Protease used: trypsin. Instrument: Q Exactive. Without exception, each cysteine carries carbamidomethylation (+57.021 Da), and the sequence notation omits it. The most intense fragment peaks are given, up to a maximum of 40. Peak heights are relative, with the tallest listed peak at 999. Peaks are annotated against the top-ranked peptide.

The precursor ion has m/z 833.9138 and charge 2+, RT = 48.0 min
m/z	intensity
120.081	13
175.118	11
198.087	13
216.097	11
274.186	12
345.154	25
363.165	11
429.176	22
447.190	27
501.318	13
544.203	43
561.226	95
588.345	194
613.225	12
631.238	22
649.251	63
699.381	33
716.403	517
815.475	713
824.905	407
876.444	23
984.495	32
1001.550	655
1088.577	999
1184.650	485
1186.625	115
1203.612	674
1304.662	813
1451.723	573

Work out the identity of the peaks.
y1 = 175.118, y2 = 274.186, y4 = 501.318, y5 = 588.345, y6 = 716.403, y7 = 815.475, y8 = 1001.550, y9 = 1088.577, y10 = 1203.612, y11 = 1304.662, y12 = 1451.723, b2 = 216.097, b3 = 363.165, y6-NH3 = 699.381, b2-H2O = 198.087, b3-H2O = 345.154, b4-NH3 = 447.190, b5-H2O = 561.226, p-H2O 2+ = 824.905, immonium F = 120.081

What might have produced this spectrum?
1) QSFTDSWVQSNIVR (confidence 0.99)

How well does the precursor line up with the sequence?
Against the calculated m/z of 833.9128, the error is +1.2 ppm.

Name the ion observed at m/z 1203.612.
What appears at m/z 1203.612 is y10, namely the last 10 residues (DSWVQSNIVR), charge 1+.